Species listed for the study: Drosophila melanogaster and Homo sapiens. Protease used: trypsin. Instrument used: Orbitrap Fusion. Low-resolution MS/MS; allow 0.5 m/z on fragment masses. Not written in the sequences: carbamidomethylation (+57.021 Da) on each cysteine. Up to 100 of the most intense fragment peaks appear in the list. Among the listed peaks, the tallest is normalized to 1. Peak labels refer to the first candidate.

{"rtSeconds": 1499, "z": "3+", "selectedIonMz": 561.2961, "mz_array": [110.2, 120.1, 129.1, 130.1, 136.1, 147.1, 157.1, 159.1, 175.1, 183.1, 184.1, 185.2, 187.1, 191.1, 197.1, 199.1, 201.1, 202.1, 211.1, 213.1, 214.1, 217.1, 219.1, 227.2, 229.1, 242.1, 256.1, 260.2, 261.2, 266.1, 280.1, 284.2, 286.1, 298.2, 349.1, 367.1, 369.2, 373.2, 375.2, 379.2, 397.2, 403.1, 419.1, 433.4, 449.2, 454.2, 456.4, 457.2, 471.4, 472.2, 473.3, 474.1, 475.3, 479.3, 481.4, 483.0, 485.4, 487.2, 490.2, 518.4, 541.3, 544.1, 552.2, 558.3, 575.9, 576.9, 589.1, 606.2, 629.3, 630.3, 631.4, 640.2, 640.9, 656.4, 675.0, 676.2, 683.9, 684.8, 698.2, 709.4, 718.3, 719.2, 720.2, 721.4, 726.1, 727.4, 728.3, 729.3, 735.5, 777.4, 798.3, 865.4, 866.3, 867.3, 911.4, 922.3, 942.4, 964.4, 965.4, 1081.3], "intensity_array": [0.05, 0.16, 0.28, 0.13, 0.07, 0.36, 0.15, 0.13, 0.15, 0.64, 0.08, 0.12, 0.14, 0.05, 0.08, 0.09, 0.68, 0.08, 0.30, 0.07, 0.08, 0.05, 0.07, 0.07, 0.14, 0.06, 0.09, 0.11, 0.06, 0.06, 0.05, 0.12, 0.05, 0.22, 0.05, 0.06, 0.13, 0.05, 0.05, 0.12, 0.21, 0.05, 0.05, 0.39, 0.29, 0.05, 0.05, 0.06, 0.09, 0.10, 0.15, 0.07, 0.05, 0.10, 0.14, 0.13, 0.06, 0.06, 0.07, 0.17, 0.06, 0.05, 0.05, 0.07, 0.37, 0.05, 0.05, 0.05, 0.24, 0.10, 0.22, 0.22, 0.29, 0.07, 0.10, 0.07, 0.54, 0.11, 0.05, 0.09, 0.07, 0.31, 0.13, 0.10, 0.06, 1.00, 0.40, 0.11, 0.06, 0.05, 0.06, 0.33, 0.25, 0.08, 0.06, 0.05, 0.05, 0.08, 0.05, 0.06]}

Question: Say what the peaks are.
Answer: y1 (147.1) | y2 (260.2) | y3 (373.2) | y3^2 (187.1) | y4 (487.2) | y5 (558.3) | y6 (629.3) | y8 (865.4) | y8^2 (433.4) | y9 (964.4) | y9^2 (483.0) | y11^2 (575.9) | y12^2 (640.2) | y13^2 (683.9) | y14^2 (727.4) | b2 (229.1) | b4 (403.1) | y2-H2O (242.1) | y12-H2O^2 (631.4) | y13-H2O^2 (675.0) | b2-H2O (211.1) | a2 (201.1) | y6+i (630.3) | y9+i (965.4)

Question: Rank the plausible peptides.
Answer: EVSSEDAVHVAANLLK
Assignment confidence: near certain, 99%